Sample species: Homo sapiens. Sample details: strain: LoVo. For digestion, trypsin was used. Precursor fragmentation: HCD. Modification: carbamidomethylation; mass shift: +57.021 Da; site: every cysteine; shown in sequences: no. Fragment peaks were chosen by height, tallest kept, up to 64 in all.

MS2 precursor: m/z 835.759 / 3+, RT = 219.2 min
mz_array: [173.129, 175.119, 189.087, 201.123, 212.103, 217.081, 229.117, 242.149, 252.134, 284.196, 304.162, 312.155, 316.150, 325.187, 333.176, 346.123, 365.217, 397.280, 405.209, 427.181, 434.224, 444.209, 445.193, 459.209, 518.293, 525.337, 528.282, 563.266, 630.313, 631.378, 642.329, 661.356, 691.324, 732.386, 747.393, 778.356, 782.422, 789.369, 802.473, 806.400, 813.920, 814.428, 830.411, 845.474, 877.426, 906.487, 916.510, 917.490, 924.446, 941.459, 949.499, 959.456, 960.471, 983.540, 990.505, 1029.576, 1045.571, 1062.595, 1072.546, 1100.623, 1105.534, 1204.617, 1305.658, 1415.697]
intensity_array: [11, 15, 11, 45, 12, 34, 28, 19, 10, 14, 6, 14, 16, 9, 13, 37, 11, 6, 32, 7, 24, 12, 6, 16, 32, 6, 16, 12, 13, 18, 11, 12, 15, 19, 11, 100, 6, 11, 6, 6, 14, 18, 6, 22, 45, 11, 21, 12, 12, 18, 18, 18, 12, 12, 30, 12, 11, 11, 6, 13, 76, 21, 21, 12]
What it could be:
* SEEIK(carb)DTILQTVDLVSQETGEK - confident
PTMs: carbamylation on K5
Chemical formula: C105H177N27O43
Calculated mass: 2504.2494 Da
Share of listed intensity explained: 58%
Precursor neutral mass: 2504.255 Da
Ion assignments:
173.129,int. TV-CO
189.087,a2+
201.123,int. TV
217.081,b2+
229.117,int. DL
242.149,int. LQ
316.150,y3-NH3+
333.176,y3+
346.123,b3+
434.224,y4+
444.209,int. QTVD
459.209,b4+
563.266,y5+
630.313,b5+
642.329,b11-H2O++
691.324,y6+
778.356,y7+
806.400,b14-NH3++
877.426,y8+
941.459,b8-H2O+
959.456,b8+
990.505,y9+
1072.546,b9+
1105.534,y10+
1204.617,y11+
1305.658,y12+
1415.697,y13-H2O+